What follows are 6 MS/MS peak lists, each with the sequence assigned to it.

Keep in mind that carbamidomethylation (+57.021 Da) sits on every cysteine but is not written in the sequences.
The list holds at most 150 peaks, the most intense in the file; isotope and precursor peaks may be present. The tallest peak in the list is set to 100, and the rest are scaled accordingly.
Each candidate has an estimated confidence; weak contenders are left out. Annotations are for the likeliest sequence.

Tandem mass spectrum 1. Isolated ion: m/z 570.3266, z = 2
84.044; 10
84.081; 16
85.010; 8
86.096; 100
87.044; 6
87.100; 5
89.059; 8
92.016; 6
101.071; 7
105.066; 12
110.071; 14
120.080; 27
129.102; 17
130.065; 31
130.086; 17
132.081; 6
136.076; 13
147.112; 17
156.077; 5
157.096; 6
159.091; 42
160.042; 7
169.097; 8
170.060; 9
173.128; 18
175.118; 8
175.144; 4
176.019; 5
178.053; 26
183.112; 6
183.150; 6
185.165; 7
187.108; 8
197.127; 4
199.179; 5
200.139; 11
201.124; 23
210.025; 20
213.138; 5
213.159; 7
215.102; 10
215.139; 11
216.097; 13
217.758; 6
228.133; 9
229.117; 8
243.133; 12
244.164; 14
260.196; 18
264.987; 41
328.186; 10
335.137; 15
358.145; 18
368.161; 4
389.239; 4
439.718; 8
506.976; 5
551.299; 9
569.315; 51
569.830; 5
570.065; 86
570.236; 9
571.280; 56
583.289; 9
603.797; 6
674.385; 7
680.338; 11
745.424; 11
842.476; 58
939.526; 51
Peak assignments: y1 +K = 147.112, y2 +L = 260.196, y3 +E = 389.239, y5 +WV = 674.385, y6 +A = 745.424, y7 +P = 842.476, y8 +P = 939.526, b2 +IS = 201.124, y1-H2O = 129.102, y1-NH3 = 130.086, b2-H2O = 183.112, a2 = 173.128, internal PA = 169.097, internal EL-CO = 215.139, internal VE = 229.117, internal EL = 243.133, internal PPAWV = 551.299, internal PAWVE = 583.289, internal PPAWVE = 680.338, immonium E-H2O = 84.044, immonium K-NH3 = 84.081, immonium L/I = 86.096, immonium W = 159.091, immonium L/I iso1 = 87.100
Leading candidate: ISPPAWVELK - 0.99

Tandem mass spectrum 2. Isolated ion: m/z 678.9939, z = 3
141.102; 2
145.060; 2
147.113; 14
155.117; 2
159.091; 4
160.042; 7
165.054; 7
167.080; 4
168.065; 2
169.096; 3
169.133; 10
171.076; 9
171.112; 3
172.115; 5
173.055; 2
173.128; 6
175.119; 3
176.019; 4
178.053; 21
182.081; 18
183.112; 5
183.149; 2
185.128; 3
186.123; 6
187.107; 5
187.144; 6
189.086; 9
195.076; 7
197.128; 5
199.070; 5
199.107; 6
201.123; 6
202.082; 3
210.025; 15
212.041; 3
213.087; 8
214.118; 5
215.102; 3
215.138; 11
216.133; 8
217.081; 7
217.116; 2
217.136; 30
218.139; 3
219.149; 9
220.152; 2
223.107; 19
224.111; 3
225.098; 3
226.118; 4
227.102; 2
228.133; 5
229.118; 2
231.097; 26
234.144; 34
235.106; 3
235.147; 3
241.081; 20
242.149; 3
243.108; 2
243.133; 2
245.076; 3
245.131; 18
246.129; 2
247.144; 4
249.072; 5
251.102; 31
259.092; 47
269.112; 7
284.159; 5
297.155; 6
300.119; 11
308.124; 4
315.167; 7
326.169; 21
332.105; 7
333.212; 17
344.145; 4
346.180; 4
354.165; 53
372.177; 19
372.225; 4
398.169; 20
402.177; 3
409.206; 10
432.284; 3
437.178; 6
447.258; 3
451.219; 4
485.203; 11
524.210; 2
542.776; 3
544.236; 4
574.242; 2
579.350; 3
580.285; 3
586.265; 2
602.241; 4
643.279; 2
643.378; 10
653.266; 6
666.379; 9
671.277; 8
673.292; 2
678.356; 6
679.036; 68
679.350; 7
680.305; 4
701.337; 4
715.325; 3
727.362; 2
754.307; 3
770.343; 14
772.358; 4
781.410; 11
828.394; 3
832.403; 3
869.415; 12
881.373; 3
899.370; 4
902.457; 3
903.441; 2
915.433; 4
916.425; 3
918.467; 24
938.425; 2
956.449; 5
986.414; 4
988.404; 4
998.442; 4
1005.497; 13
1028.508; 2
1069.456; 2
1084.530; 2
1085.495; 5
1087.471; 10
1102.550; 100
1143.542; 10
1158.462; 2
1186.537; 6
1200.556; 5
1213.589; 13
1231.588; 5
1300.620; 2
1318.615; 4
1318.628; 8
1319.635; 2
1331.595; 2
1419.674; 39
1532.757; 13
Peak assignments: y1 +K = 147.113, y2 +S = 234.144, y3 +V = 333.212, y4 +V = 432.284, y5 +F = 579.350, y6 +S = 666.379, y7 +D = 781.410, y8 +H = 918.467, y9 +S = 1005.497, y10 +P = 1102.550, y11 +E = 1231.588, y12 +S = 1318.628, y13 +T = 1419.674, y14 +I = 1532.757, y15 2+ +M = 832.403, b2 +EE = 259.092, b3 +I = 372.177, y2-H2O = 216.133, y2-NH3 = 217.116, y8-NH3 2+ = 451.219, y10-H2O = 1084.530, y10-H2O 2+ = 542.776, y11-H2O = 1213.589, y12-H2O = 1300.620, y13-H2O 2+ = 701.337, b2-H2O = 241.081, b3-H2O = 354.165, b4-H2O = 485.203, a2 = 231.097, internal VS-H2O = 169.096, internal TS-H2O = 171.076, internal VS = 187.107, internal IT-CO = 187.144, internal TS = 189.086, internal IT-H2O = 197.128, internal SE-H2O = 199.070, internal EP-CO = 199.107, internal IT = 215.138, internal SE = 217.081, internal IM-CO = 217.136, internal FV-CO = 219.149, internal SH = 225.098, internal EP = 227.102, internal SF = 235.106, internal EI = 243.133, internal IM = 245.131, internal FV = 247.144, internal MIT = 346.180, internal PSHD = 437.178, internal PSHDS = 524.210, internal PSHDSF = 671.277, internal IM-CO iso1 = 218.139, internal FV-CO iso1 = 220.152, y2 iso1 = 235.147, y12 iso1 = 1319.635
Leading candidate: EEIMITSEPSHDSFVVSK - 0.99

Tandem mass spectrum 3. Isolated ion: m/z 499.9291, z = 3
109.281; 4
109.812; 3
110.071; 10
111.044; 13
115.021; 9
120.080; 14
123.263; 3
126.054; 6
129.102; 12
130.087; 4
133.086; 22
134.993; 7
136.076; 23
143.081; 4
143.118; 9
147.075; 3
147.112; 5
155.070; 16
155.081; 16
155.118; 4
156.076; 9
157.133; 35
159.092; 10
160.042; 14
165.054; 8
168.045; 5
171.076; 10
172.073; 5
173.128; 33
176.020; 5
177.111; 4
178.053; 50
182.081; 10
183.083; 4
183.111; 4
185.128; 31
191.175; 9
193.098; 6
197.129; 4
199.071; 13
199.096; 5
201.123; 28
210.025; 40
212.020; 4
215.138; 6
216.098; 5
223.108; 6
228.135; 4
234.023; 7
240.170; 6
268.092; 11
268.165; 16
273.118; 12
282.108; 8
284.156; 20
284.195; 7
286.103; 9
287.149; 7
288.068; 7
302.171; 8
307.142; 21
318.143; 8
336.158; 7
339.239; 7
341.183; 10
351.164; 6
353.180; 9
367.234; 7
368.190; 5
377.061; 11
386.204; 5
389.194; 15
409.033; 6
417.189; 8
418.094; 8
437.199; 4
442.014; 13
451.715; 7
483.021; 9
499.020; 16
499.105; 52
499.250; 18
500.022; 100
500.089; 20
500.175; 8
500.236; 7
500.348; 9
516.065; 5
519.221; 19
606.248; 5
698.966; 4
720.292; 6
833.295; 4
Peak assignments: y1 +K = 147.112, y2 +C = 307.142, y4 +PD = 519.221, y5 +S = 606.248, y6 +N = 720.292, b2 +AI = 185.128, b3 +V = 284.195, y1-H2O = 129.102, y1-NH3 = 130.087, a2 = 157.133
Leading candidate: AIVPGIVQNSPDCK - 0.99

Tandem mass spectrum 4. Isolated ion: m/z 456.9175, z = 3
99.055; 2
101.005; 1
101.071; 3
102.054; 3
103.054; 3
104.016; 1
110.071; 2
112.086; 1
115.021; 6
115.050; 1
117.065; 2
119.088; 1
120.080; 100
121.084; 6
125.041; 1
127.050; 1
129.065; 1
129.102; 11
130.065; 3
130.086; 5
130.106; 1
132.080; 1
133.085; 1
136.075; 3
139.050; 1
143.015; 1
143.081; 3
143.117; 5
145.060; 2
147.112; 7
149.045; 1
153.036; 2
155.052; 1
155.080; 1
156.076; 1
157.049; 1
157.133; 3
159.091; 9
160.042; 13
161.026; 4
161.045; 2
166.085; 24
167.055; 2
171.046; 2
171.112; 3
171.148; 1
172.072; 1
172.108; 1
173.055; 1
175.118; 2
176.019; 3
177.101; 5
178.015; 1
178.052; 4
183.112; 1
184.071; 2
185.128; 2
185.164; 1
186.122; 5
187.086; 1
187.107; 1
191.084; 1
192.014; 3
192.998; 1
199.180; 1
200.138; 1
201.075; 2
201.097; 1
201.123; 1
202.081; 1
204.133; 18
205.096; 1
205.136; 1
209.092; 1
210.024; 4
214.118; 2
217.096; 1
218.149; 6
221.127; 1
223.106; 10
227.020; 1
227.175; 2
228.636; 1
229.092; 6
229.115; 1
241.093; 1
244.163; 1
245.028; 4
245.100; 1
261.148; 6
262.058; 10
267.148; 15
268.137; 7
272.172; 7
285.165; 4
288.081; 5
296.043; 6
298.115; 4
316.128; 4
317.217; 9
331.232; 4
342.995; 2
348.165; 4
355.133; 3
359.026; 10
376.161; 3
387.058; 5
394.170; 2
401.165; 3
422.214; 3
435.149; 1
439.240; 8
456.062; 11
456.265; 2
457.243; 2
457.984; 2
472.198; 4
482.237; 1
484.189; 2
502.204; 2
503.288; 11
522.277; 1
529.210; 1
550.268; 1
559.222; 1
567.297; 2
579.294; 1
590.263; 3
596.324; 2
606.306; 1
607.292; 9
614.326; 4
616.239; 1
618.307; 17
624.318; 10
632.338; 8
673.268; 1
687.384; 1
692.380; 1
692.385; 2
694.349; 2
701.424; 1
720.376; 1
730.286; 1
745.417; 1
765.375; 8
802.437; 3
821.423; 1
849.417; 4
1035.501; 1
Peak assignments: y1 +K = 147.112, y2 +G = 204.133, y3 +I = 317.217, y5 +EW = 632.338, y6 +L = 745.417, y7 +G = 802.437, b2 +QR = 285.165, b4 +PG = 439.240, b5 +Q = 567.297, b6 +G = 624.318, y1-H2O = 129.102, y1-NH3 = 130.086, y2-H2O = 186.122, y2-NH3 = 187.107, y5-H2O = 614.326, b2-NH3 = 268.137, b4-NH3 = 422.214, b5-NH3 = 550.268, b6-H2O = 606.306, b6-NH3 = 607.292, b7-NH3 = 720.376, b8-NH3 = 849.417, b9-NH3 = 1035.501, a1 = 101.071, a6 = 596.324, immonium E = 102.054, immonium R-NH3 = 112.086, immonium W = 159.091, y1-H2O iso1 = 130.106, y2 iso1 = 205.136
Leading candidate: QRPGQGLEWIGK - 0.99

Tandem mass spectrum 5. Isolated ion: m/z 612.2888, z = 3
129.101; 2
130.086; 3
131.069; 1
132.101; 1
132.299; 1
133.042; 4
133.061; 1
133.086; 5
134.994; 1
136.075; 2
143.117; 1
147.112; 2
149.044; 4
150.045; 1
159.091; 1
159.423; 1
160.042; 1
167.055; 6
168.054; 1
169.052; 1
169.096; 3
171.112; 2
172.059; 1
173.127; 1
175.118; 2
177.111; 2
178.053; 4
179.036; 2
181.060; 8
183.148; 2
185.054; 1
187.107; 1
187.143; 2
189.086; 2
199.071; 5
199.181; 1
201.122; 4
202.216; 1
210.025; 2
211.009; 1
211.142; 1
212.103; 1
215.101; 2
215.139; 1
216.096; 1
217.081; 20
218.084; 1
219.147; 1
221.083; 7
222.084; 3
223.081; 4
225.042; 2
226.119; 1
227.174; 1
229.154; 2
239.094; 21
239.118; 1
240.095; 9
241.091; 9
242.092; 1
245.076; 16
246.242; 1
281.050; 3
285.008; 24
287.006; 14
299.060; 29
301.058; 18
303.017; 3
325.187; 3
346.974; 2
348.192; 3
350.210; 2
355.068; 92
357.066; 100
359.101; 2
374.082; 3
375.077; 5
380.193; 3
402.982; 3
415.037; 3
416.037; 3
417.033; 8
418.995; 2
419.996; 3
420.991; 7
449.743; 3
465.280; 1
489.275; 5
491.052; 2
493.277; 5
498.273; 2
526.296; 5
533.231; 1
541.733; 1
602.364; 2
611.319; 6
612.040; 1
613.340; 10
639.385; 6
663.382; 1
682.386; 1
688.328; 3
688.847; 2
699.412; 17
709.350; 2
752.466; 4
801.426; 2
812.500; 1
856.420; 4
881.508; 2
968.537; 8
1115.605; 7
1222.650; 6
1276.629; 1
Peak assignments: y1 +K = 147.112, y4 +HEI = 526.296, y5 +L = 639.385, y6 +I = 752.466, y7 +E = 881.508, y8 +S = 968.537, y9 +F = 1115.605, y11 2+ +TC = 688.847, b2 +DE = 245.076, y1-H2O = 129.101, y1-NH3 = 130.086, a2 = 217.081, immonium C(cam) = 133.042, a2 iso1 = 218.084
Leading candidate: DEVDTCFSEILHEIK - 0.90

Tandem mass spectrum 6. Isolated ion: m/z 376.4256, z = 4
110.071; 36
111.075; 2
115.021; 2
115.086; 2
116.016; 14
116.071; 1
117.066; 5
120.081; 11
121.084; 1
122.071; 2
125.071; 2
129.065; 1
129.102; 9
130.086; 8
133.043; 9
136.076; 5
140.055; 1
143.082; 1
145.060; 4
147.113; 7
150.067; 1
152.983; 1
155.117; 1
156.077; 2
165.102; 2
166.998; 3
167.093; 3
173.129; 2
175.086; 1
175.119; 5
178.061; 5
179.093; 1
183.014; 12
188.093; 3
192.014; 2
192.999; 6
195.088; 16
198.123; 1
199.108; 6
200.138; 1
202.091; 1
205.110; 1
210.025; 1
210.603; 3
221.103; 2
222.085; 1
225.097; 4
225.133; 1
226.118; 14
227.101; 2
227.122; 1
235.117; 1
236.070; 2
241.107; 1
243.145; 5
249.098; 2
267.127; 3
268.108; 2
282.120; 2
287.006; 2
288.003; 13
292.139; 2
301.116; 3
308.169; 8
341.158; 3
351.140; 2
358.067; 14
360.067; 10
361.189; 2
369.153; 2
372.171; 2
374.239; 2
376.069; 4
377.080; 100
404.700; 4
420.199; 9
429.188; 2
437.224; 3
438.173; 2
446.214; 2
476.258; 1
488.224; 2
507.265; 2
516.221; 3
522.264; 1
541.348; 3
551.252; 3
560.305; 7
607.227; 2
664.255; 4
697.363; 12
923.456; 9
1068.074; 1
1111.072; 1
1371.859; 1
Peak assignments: y1 +K = 147.113, y3 +NL = 374.239, y5 +GE = 560.305, y6 +H = 697.363, y8 +PE = 923.456, b2 +GH = 195.088, b3 +P = 292.139, b4 +Q = 420.199, b4 2+ = 210.603, y1-H2O = 129.102, y1-NH3 = 130.086, y7-H2O 2+ = 404.700, b4-NH3 2+ = 202.091, a2 = 167.093, prec-NH3 4+ = 372.171, internal GEN = 301.116, internal HGEN = 438.173, immonium H = 110.071, immonium C(cam) = 133.043, immonium H iso1 = 111.075
Leading candidate: GHPQCPEHGENLK - 0.99

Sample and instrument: Species: Mus musculus. Digest: trypsin. MS used: Q Exactive HF. These are deconvoluted peaks, so an ion of higher charge, the precursor included, can appear at its 1+ m/z.